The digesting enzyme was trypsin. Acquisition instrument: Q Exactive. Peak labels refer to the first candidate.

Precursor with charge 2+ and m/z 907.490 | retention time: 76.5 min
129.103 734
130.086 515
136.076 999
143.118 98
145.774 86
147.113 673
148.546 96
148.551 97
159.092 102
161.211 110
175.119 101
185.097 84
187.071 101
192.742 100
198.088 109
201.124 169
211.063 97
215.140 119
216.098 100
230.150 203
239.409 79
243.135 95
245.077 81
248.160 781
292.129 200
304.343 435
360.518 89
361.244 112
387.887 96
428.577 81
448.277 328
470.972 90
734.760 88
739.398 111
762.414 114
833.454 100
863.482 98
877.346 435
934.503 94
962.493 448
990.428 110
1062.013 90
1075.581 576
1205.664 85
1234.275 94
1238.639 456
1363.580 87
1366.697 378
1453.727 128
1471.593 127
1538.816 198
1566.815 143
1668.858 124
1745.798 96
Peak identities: 147.113 = y1, 248.160 = y2, 361.244 = y3, 448.277 = y4, 739.398 = y6, 762.414 = b6, 833.454 = b7, 962.493 = b8, 1075.581 = b9, 1238.639 = b10, 1366.697 = b11, 1453.727 = b12, 1566.815 = b13, 129.103 = y1-H2O, 130.086 = y1-NH3, 230.150 = y2-H2O, 934.503 = a8, 1538.816 = a13, 198.088 = internal QS-H2O, 201.124 = internal VT, 215.140 = internal LT, 216.098 = internal QS, 243.135 = internal EL, 292.129 = internal YQ, 136.076 = immonium Y
Leading candidate: RLYVTEAELYQSLTK
Confidence in the match: confident, 99%
PTMs: none
Monoisotopic mass: 1812.9622 Da
Order not fixed by the main ion series: R1-E6